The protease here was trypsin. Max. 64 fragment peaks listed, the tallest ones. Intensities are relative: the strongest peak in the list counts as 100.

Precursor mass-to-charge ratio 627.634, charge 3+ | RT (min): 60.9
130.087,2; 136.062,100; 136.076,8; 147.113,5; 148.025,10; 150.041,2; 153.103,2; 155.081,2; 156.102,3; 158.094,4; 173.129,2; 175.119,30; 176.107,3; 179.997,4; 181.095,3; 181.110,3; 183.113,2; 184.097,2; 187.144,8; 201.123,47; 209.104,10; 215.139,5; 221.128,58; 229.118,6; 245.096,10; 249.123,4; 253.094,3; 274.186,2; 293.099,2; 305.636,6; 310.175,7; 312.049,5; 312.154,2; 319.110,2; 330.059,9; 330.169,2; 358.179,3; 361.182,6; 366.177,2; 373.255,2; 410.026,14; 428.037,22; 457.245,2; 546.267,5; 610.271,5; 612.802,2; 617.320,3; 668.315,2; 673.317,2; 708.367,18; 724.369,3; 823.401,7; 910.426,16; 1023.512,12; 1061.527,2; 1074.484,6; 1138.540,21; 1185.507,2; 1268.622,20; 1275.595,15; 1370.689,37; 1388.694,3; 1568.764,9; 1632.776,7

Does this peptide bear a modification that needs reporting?
Yes, oxidation on M4.

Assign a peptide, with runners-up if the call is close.
TFPM[Oxidation]LHDLSDSLFADR
Estimated confidence: confident

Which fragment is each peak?
175.119 -> y1 | 361.182 -> y3 | 181.095 -> y3++ | 708.367 -> y6 | 823.401 -> y7 | 910.426 -> y8 | 1023.512 -> y9 | 1138.540 -> y10 | 1275.595 -> y11 | 1632.776 -> y14 | 249.123 -> b2 | 158.094 -> y1-NH3 | 1568.764 -> y14-CH4SO | 221.128 -> a2 | 358.179 -> int. PM[Oxidation]L | 366.177 -> int. LHD

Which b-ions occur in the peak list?
b2.